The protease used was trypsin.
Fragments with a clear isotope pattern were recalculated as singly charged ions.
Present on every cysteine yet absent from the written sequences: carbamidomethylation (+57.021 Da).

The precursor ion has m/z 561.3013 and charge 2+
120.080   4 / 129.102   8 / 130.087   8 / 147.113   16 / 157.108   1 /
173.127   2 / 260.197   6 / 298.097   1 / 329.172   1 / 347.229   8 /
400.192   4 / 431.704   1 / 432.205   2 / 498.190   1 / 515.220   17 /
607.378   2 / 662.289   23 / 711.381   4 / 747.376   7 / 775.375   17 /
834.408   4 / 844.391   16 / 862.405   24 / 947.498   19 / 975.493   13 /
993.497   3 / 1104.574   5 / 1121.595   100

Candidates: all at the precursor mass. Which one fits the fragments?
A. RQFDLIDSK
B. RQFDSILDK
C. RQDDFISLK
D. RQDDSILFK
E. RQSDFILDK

Candidate C, RQDDFISLK. b and y ions with a match: 2 for A, 3 for B, 11 for C, 5 for D and 3 for E.

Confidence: 99%
Marked peaks: 1121.595 is parent | 862.405 is b7 | 662.289 is b5 | 947.498 is a8 | 515.220 is b4 | 775.375 is b6 | 844.391 is b7-H2O | 147.113 is y1 | 975.493 is b8 | 129.102 is y1-H2O | 347.229 is y3 | 130.087 is y1-NH3 | 747.376 is a6 | 260.197 is y2 | 120.080 is imm. F | 834.408 is a7 | 400.192 is b3 | 607.378 is y5 | 431.704 is b7++ | 498.190 is b4-NH3